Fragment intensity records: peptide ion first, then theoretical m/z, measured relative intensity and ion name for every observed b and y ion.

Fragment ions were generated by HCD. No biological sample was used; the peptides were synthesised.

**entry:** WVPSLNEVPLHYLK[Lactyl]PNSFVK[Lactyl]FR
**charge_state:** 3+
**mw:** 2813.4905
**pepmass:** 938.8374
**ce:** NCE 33
n	m/z	intensidad [%]	asignación
1	175.1190	10.3	y_1
2	286.1550	8.6	b_2
3	322.1874	2.8	y_2
4	522.3035	4.3	y_3
5	533.7877	3.5	y_8(2+)
6	621.3719	4.5	y_4
7	633.8457	1.8	y_9(2+)
8	768.4403	3.9	y_5
9	840.4489	9.9	y_12(2+)
10	855.4723	4.3	y_6
11	945.5173	15.6	y_14(2+)
12	969.5153	7.7	y_7
13	995.0515	6.3	y_15(2+)
14	1066.5680	100.0	y_8
15	1116.5942	5.0	y_17(2+)
16	1173.1362	3.4	y_18(2+)
17	1216.6522	3.6	y_19(2+)
18	1265.1786	14.2	y_20(2+)
19	1266.6841	28.1	y_9
20	1379.7682	24.6	y_10
21	1542.8315	20.3	y_11
22	1548.8209	1.5	b_13
23	1679.8904	7.0	y_12
24	1792.9745	1.5	y_13
25	1890.0272	20.4	y_14
$$$$

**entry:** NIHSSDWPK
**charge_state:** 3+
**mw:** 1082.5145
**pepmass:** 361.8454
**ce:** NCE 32
n	m/z	intensidad [%]	asignación
1	122.5864	4.1	y_2(2+)
2	147.1128	47.3	y_1
3	215.6261	3.8	y_3(2+)
4	226.6162	2.7	b_4(2+)
5	228.1343	4.7	b_2
6	244.1656	100.0	y_2
7	365.1932	2.0	b_3
8	428.7010	16.0	y_7(2+)
9	430.2449	27.9	y_3
10	485.2431	3.5	y_8(2+)
11	539.2573	1.0	b_5
12	545.2719	6.6	y_4
13	632.3038	1.5	y_5
14	654.2842	3.2	b_6
15	719.3359	15.2	y_6
16	856.3948	0.9	y_7
$$$$

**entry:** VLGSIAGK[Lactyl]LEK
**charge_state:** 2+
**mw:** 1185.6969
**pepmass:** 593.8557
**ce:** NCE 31
n	m/z	intensidad [%]	asignación
1	147.1128	26.9	y_1
2	213.1598	49.7	b_2
3	270.1812	14.0	b_3
4	276.1554	4.8	y_2
5	357.2133	7.1	b_4
6	359.2107	2.9	y_6(2+)
7	389.2395	15.0	y_3
8	415.7527	3.4	y_7(2+)
9	470.2973	1.5	b_5
10	541.3344	1.4	b_6
11	544.3215	1.6	y_10(2+)
12	589.3555	3.8	y_4
13	646.3770	27.3	y_5
14	717.4141	49.1	y_6
15	830.4982	20.5	y_7
16	917.5302	12.0	y_8
17	974.5517	100.0	y_9
18	1040.5986	0.6	b_10
19	1087.6357	11.7	y_10
$$$$

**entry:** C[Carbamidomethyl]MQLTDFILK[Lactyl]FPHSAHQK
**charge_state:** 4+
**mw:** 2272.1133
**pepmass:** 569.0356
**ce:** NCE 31
n	m/z	intensidad [%]	asignación
1	138.0893	3.1	y_2(2+)
2	147.1128	36.8	y_1
3	206.6188	7.8	y_3(2+)
4	275.1714	15.9	y_2
5	354.1828	29.8	y_6(2+)
6	402.7092	28.6	y_7(2+)
7	412.2303	8.3	y_3
8	422.2314	6.2	y_10(3+)
9	483.2674	9.8	y_4
10	570.2994	40.0	y_5
11	576.3015	52.0	y_9(2+)
12	621.3040	5.6	b_15(3+)
13	632.8435	100.0	y_10(2+)
14	634.2687	3.6	b_5
15	689.3855	26.2	y_11(2+)
16	707.3583	29.1	y_6
17	762.9197	5.2	y_12(2+)
18	804.4111	79.9	y_7
19	820.4332	16.3	y_13(2+)
20	870.9570	3.3	y_14(2+)
21	895.9338	1.8	b_14(2+)
22	951.4796	38.8	y_8
23	1151.5956	5.7	y_9
24	1264.6797	3.4	y_10
$$$$

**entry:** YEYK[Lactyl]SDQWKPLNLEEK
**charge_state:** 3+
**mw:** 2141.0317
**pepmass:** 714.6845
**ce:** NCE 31
n	m/z	intensidad [%]	asignación
1	147.1128	50.5	y_1
2	276.1554	27.6	y_2
3	293.1132	93.2	b_2
4	405.1980	9.3	y_3
5	456.1765	9.2	b_3
6	518.2820	6.8	y_4
7	578.8217	2.5	y_9(2+)
8	632.3250	9.6	y_5
9	642.8510	1.0	y_10(2+)
10	656.2926	5.4	b_4
11	700.3644	14.0	y_11(2+)
12	743.8804	47.6	y_12(2+)
13	812.8857	2.8	b_12(2+)
14	842.4618	100.0	y_7
15	843.9385	29.2	y_13(2+)
16	858.3516	1.4	b_6
17	869.4278	6.1	b_13(2+)
18	925.4702	64.0	y_14(2+)
19	970.5568	11.2	y_8
20	986.4102	4.7	b_7
21	989.9915	30.5	y_15(2+)
22	1156.6361	9.7	y_9
23	1172.4895	1.2	b_8
24	1284.6947	0.4	y_10
25	1399.7216	5.7	y_11
26	1486.7537	5.6	y_12
$$$$